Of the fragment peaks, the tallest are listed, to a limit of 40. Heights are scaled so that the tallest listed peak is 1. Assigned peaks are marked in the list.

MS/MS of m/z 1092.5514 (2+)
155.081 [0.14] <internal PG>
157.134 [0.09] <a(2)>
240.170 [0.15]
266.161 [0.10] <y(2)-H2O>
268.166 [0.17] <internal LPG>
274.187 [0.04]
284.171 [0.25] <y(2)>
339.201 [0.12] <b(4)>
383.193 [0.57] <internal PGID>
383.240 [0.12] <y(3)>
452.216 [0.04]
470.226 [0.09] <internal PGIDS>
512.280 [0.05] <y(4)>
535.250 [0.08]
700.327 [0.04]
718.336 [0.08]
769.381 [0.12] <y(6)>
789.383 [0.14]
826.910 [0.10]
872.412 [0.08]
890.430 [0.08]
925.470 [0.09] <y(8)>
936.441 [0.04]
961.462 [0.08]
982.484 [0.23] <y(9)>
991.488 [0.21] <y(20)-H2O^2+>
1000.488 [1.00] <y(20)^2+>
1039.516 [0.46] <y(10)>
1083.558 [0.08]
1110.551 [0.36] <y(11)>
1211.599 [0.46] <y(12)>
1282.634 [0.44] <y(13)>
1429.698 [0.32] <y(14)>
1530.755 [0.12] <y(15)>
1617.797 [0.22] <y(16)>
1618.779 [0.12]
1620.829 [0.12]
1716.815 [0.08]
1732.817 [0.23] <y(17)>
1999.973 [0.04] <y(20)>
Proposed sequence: ALPGIDSTFATAGGGVQEEVHK, high
Modifications: none | Chemical formula: C95H150N26O33 | Theoretical neutral mass: 2183.0859 Da | Share of listed intensity explained: 81% | Bonds covered: 16 of 21 | Protein: RND transporter, hydrophobe/amphiphile efflux-1 (HAE1) family (MXAN_2967, Q1D847) | Species: Myxococcus xanthus | Precursor neutral mass: 2183.088 Da

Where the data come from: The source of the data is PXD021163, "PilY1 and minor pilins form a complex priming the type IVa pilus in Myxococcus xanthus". Taxon: Myxococcus xanthus DK 1622. Conditions of this sample: strain: DK1622 derivative. The peptides result from digestion with trypsin. Analysis was carried out on Q Exactive.